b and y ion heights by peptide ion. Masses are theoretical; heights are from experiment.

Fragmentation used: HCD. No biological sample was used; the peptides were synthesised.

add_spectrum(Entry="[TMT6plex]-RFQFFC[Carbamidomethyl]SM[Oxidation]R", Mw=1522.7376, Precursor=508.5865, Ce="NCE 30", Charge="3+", masses=[175.119, 193.639, 267.173, 285.112, 322.154, 331.203, 358.646, 386.271, 404.737, 409.186, 432.181, 478.271, 533.340, 558.287, 569.217, 601.803, 661.398, 675.320, 716.285, 808.467, 863.354, 955.535, 991.412, 1202.598], heights=[8935, 2446, 1064, 532, 213, 2446, 745, 532, 2446, 1915, 319, 6381, 4043, 5746, 4892, 9999, 425, 3298, 3298, 425, 1383, 425, 213, 319], assignment=["y1", "b1²⁺", "b2²⁺", "y4²⁺", "y2", "b3²⁺", "y5²⁺", "b1", "b4²⁺", "y3", "y6²⁺", "b5²⁺", "b2", "b6²⁺", "y4", "b7²⁺", "b3", "b8²⁺", "y5", "b4", "y6", "b5", "y7", "b7"])

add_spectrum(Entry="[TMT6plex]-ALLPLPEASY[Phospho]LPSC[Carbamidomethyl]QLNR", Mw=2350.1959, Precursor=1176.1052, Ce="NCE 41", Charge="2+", masses=[175.119, 289.162, 301.207, 402.246, 414.291, 527.375, 530.305, 624.428, 690.335, 737.512, 777.367, 874.420, 987.504, 1317.566, 1388.603, 1614.698], heights=[800, 300, 8798, 400, 9999, 4799, 300, 500, 300, 700, 100, 1200, 300, 100, 200, 200], assignment=["y1", "y2", "b1", "y3", "b2", "b3", "y4", "b4", "y5", "b5", "y6", "y7", "y8", "y10", "y11", "y13"])

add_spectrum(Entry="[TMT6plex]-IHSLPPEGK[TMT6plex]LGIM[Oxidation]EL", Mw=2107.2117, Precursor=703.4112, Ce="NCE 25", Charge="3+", masses=[284.176, 340.718, 343.254, 389.245, 408.180, 480.313, 502.292, 521.264, 553.328, 567.345, 578.285, 617.849, 666.376, 680.429, 691.370, 709.432, 714.902, 765.974, 794.485, 851.027, 924.544, 1003.577, 1105.649, 1331.744, 1428.797], heights=[597, 1493, 448, 1045, 1642, 597, 298, 149, 298, 1940, 298, 149, 298, 9999, 448, 1642, 9848, 1493, 746, 1493, 448, 149, 298, 597, 149], assignment=["b3²⁺", "b4²⁺", "b1", "b5²⁺", "y3", "b2", "b7²⁺", "y4", "y8²⁺", "b3", "y5", "y9²⁺", "y10²⁺", "b4", "y6", "b9²⁺", "y11²⁺", "b10²⁺", "b11²⁺", "b12²⁺", "b13²⁺", "b7", "y8", "y10", "y11"])